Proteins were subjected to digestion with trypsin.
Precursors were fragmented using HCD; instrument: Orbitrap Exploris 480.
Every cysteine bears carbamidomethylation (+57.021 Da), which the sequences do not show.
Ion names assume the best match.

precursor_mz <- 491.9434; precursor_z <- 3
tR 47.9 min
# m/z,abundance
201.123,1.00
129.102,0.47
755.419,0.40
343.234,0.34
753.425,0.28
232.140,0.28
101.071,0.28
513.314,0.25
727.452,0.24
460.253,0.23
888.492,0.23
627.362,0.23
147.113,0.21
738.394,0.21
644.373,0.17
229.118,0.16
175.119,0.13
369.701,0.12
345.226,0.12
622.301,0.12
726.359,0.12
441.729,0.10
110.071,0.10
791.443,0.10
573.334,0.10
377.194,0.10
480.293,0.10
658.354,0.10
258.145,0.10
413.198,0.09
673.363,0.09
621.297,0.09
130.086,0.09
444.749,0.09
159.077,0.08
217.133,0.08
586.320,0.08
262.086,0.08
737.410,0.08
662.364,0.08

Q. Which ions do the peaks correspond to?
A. 460.253: y4, 888.492: y8, 644.373: y6, 175.119: y1, 345.226: y3, 791.443: y7, 573.334: y5, 673.363: y13++, 444.749: y8++, 737.410: precursor++

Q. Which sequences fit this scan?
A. KGANSKPFAIDGLR (99%)

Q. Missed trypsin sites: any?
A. The peptide has 1, after K1.